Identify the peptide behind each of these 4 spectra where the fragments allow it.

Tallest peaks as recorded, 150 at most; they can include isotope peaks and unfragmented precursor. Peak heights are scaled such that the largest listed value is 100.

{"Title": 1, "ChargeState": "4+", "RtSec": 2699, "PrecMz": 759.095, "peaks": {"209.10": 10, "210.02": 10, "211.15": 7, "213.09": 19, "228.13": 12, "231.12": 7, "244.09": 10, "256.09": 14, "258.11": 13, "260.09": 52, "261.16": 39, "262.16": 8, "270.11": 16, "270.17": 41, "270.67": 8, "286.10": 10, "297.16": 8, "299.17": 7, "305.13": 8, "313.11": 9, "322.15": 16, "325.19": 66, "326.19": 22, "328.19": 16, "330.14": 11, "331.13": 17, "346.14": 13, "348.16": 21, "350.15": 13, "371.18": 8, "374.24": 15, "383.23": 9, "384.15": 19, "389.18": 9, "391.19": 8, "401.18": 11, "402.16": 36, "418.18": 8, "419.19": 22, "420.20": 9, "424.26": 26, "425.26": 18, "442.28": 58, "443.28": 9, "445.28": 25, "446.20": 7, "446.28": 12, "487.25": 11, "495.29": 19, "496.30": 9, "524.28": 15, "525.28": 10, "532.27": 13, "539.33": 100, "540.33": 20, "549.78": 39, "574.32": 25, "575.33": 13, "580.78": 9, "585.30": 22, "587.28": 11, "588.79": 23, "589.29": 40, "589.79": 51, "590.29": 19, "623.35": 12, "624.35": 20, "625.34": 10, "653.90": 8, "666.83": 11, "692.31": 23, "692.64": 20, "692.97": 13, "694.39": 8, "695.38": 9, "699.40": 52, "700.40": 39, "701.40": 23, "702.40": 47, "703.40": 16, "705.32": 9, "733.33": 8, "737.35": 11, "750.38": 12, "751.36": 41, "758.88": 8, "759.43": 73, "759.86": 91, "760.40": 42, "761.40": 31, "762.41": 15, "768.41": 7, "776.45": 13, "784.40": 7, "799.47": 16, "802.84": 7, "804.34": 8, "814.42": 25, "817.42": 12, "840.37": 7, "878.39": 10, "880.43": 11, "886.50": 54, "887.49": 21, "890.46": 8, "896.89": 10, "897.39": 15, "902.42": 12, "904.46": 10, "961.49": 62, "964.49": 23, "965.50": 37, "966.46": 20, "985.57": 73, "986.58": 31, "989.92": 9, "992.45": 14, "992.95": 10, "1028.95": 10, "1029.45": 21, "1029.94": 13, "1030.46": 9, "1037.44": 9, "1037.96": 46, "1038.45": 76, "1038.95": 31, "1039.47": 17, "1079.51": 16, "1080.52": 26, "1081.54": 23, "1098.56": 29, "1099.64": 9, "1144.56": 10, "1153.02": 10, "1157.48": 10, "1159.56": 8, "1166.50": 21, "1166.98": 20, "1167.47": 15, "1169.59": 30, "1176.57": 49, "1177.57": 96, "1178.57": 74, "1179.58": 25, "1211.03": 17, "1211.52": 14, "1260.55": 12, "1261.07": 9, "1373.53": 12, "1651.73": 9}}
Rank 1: SGDAAIVDMVPGKPMC[Carbamidomethyl]VESFSDYPPLGR with a potassium ion in place of a proton (+37.956 Da); the site is not settled (prob. 40%) / another sequence or form (prob. 60%)
Peak annotations: internal GDA at 244.09, internal DAA at 258.11, b3 at 260.09, y5^2 at 270.17, y5^2 13C at 270.67, b4-18 at 313.11, internal IVD at 328.19, b4 at 331.13, internal VDM at 346.14, b5-18 at 384.15, b5 at 402.16, y4-17 at 425.26, y4 at 442.28, y4 13C at 443.28, y5 at 539.33, y5 13C at 540.33, y18^3 at 692.31, y18^3 13C at 692.64, y18^3 13C2 at 692.97, y6 at 702.40, y6 13C at 703.40, y7 at 817.42, y22^3 at 840.37, y8 at 904.46, y18-18^2 at 1028.95, y18-17^2 at 1029.45, y18^2 at 1037.96, y18^2 13C at 1038.45, y18^2 13C2 at 1038.95, y20^2 at 1153.02, b22-18^2 at 1157.48, b22^2 at 1166.50

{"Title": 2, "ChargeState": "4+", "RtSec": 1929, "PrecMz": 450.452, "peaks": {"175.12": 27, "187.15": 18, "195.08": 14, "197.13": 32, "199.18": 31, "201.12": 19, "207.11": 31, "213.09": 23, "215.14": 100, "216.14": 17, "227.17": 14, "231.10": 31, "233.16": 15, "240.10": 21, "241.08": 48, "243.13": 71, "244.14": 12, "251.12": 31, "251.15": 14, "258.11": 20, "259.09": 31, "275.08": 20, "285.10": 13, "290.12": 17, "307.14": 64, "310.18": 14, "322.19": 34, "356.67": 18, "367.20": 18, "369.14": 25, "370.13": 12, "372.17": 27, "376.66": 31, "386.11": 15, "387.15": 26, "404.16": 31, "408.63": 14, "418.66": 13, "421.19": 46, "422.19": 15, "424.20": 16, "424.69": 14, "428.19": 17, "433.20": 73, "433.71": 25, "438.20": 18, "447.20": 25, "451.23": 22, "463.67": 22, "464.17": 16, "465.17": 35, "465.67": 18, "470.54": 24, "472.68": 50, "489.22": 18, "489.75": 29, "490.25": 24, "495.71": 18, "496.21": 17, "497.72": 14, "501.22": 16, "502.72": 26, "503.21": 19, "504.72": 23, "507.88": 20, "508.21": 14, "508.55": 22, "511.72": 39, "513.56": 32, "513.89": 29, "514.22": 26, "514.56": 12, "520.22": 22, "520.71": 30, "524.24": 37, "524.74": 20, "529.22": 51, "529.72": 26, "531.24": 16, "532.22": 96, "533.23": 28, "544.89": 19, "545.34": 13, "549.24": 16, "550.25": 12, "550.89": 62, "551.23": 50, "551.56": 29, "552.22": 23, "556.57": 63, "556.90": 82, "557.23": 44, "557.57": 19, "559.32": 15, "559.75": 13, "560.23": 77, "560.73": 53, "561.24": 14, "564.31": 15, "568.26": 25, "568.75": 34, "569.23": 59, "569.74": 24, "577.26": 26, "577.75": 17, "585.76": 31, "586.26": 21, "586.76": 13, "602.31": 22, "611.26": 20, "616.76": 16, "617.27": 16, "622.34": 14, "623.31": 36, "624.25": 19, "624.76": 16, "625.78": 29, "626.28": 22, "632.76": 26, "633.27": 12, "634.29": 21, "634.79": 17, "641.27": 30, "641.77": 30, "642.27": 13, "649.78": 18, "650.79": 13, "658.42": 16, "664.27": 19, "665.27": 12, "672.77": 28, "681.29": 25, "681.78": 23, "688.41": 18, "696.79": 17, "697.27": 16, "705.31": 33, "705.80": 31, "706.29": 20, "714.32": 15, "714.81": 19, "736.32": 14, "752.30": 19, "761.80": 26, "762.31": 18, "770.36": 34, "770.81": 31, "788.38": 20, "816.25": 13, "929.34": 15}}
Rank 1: LEEEQIILEDQNC[Carbamidomethyl]K + a calcium ion in place of two protons (+37.947 Da) (site open) (prob. 90%)
Protein match: Myosin-9 (MYH9, P35579) | Residues: 976-989
Peak annotations: a2 at 215.14, a2 13C at 216.14, b2 at 243.13, b2 13C at 244.14, y2-17 at 290.12, y2 at 307.14, internal EEQ-18 at 369.14, b3 at 372.17, internal EEQ at 387.15, y3-17 at 404.16, y3 at 421.19, y7-18^2 at 463.67, y7^2 at 472.68, b4 at 501.22, y8-18^2 at 520.22, y8-17^2 at 520.71, y8^2 at 529.22, y8^2 13C at 529.72, y4-17 at 532.22, y4 at 549.24, y9-17^2 at 577.26, y9^2 at 585.76, y9^2 13C at 586.26, b5-18 at 611.26, y10-17^2 at 641.27, y10-17^2 13C at 641.77, y10-17^2 13C2 at 642.27, y10^2 at 649.78, y5 at 664.27, y5 13C at 665.27, y11-18^2 at 705.31, y11-18^2 13C at 705.80, y11^2 at 714.32

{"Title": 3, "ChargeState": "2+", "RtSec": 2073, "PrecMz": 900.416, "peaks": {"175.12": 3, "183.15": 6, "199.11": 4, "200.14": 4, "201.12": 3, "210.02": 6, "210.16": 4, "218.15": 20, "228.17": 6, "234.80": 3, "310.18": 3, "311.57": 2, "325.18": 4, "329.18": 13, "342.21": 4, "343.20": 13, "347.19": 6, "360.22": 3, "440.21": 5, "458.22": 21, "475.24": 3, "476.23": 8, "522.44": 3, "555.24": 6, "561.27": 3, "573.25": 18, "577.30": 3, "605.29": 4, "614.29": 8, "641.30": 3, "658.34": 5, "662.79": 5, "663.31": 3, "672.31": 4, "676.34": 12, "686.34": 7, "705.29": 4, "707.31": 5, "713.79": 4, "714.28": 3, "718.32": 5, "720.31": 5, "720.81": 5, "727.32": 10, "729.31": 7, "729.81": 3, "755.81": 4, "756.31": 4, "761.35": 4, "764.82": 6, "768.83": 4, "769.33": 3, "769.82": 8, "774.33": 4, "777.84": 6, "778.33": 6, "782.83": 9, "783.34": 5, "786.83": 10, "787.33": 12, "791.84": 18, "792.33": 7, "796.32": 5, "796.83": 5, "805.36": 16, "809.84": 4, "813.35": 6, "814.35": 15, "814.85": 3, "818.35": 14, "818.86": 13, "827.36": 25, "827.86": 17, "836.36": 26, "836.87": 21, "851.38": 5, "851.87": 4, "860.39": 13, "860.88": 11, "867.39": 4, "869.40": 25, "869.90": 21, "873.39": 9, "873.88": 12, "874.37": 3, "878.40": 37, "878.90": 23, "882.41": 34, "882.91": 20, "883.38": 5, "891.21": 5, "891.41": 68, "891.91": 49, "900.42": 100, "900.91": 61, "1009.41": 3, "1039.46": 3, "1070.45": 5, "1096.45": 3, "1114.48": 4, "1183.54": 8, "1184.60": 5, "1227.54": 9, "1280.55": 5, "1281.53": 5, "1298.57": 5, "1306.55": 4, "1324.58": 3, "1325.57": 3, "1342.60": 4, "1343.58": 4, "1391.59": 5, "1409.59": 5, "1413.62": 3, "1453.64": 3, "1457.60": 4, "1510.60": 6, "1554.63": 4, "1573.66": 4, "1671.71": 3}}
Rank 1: KVDDDLGTIESLEEAK + a calcium ion in place of two protons (+37.947 Da) (site open) (prob. 90%)
Protein match: Myosin-10 (MYH10, P35580) | Residues: 1379-1394
Peak annotations: y2-18 at 200.14, y2-17 at 201.12, b2-18 at 210.16, y2 at 218.15, b2 at 228.17, b3-18 at 325.18, y3-18 at 329.18, b3 at 343.20, y3 at 347.19, b4-18 at 440.21, b4 at 458.22, y4 at 476.23, b5-18 at 555.24, b5 at 573.25, y11-18^2 at 605.29, y11^2 at 614.29, y6-18 at 658.34, b12^2 at 662.79, y6 at 676.34, b6 at 686.34, b13-18^2 at 718.32, y13-18^2 at 720.31, y13-17^2 at 720.81, b13^2 at 727.32, y13^2 at 729.31, y13^2 13C at 729.81, y14-18^2 at 777.84, y14-17^2 at 778.33, b14-18^2 at 782.83, b14-18^2 13C at 783.34, y14^2 at 786.83, y14^2 13C at 787.33, b14^2 at 791.84, b15-18^2 at 818.35, b15-18^2 13C at 818.86, b15^2 at 827.36, b15^2 13C at 827.86, y15^2 at 836.36, y15^2 13C at 836.87, p-18^2 at 891.41, p-18^2 13C at 891.91, y9-18 at 1039.46, y10 at 1114.48, b12 at 1324.58, y12-17 at 1325.57, y12 at 1342.60, b13 at 1453.64, y13 at 1457.60, y14-18 at 1554.63, y15 at 1671.71

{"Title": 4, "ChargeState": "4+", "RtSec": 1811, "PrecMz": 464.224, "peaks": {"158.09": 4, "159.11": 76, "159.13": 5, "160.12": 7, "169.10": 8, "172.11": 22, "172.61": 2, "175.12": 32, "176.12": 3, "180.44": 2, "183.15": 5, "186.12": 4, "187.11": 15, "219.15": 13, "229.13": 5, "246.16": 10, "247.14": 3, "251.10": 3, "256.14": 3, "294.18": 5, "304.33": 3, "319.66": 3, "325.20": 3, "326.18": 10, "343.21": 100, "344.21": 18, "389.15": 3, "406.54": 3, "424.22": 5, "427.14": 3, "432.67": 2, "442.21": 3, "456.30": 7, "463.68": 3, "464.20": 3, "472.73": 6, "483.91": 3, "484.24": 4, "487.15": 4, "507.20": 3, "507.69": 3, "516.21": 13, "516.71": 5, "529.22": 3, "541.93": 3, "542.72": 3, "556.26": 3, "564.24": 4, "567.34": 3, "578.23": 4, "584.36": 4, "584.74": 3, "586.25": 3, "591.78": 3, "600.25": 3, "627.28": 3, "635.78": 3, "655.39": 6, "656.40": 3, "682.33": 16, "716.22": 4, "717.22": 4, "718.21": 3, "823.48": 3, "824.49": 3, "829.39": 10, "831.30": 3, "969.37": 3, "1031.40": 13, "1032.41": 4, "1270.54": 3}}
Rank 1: SVTDYAQQNPAAQIPAR with an aluminium ion in place of three protons (+23.958 Da); the site is not settled (prob. 90%)
Protein match: Isoform 6 of Unconventional myosin-VI (MYO6, Q9UM54-6) | Residues: 1142-1158
Peak annotations: y1-17 at 158.09, a2 at 159.11, a2 13C at 160.12, b2-18 at 169.10, y3^2 at 172.11, y3^2 13C at 172.61, y1 at 175.12, y1 13C at 176.12, b2 at 187.11, y2-17 at 229.13, y2 at 246.16, y3-18 at 325.20, y3-17 at 326.18, y3 at 343.21, y3 13C at 344.21, b4 at 427.14, internal AQQN at 442.21, y4 at 456.30, y5-17 at 567.34, y5 at 584.36, y6 at 655.39, y6 13C at 656.40, y8 at 823.48, y8 13C at 824.49, b9 at 1031.40, b12 at 1270.54

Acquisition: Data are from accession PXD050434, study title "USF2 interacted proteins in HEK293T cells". This one is from Homo sapiens. Recorded for this sample: strain: HEK293T; material: cells; genotype: overexpression of GFP-USF2; treatment: GFP-Trap pull-down (bait GFP-USF2); extract: GFP-Trap eluate. The proteins were cleaved with trypsin. Setup: Orbitrap Exploris 240, HCD.